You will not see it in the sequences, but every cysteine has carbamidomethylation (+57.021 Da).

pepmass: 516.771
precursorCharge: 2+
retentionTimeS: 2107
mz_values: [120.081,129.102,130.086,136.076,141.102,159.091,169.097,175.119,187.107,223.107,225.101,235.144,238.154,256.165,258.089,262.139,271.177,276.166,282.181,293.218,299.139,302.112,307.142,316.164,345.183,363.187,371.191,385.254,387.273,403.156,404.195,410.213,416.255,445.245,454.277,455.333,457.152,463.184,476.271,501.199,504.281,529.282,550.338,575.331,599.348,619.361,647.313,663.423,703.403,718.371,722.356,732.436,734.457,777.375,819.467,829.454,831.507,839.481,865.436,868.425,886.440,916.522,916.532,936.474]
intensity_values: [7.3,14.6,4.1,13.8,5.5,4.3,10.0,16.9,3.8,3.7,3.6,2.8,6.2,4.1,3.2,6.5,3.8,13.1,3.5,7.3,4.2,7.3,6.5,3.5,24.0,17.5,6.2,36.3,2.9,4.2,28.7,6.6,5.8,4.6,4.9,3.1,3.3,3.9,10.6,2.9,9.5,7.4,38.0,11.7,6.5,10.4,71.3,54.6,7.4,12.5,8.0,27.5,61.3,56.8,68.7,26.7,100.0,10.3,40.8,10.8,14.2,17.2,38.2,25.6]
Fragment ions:
262.139 y2
363.187 y3
476.271 y4
777.375 y6
256.165 b2
371.191 b3
130.086 y1-NH3
238.154 b2-H2O
868.425 b7-H2O
129.102 a1
159.091 W immonium
Best match: K(+27.99)VDWLTDK [50%]; else (+27.99)-KVDWLTDK [20%]; else something else [30%]

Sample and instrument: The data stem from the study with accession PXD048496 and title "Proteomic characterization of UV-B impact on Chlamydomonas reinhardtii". In terms of species, the sample is from Chlamydomonas reinhardtii. The sample: material: cells, membrane-enriched pellet; treatment: UV-B; time: 16 h; medium: High Salt Medium. The protease here was trypsin. Data were collected on Q Exactive HF.